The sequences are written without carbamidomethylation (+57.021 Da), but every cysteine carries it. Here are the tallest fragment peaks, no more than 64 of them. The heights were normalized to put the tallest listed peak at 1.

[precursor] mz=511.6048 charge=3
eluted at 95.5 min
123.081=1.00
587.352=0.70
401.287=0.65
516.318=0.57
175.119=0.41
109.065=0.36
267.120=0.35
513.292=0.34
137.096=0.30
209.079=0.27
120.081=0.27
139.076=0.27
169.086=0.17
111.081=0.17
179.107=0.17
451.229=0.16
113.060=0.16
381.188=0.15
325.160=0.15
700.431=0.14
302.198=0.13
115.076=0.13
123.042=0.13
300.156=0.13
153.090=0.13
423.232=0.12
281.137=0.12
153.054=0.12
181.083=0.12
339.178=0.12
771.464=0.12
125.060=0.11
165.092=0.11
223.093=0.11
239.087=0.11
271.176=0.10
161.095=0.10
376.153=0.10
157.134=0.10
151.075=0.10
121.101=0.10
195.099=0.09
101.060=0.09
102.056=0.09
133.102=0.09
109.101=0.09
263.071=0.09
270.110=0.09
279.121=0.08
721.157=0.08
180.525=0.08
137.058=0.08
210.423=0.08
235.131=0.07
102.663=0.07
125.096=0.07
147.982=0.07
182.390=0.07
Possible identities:
  IDM(+15.99)VASEALADLIR 0.99
Mods: oxidation on M3
Chemical formula: C65H113N17O23S
Mass error: +0.6 ppm
Intensity explained: 28%
Bond coverage: 7 of 13
Source protein: UDP-Glucose-Pyrophosphorylase/Phosphoglucomutase (UGP/PGM, B7GE51)
Location: 1023-1036
Organism: Phaeodactylum tricornutum
Order taken from the database: I1-M3, V4-E7
Annotation:
ion	m/z
immonium E	102.06
y(1)	175.12
y(2)-NH3	271.18
int. LAD	300.16
b(3)	376.15
y(3)	401.29
y(4)	516.32
y(5)	587.35
y(6)	700.43
y(7)	771.46

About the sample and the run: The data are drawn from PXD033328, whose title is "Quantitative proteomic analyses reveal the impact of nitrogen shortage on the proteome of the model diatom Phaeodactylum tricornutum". This one is from Phaeodactylum tricornutum. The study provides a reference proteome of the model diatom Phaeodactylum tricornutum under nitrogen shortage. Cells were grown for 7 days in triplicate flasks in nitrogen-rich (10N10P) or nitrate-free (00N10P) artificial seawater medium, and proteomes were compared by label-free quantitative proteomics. Experimental condition: strain: Pt1 CCMP2561; material: cells; time: 7 days. The protein sample was treated with trypsin for digestion. Which instrument and fragmentation? Q Exactive HF and HCD.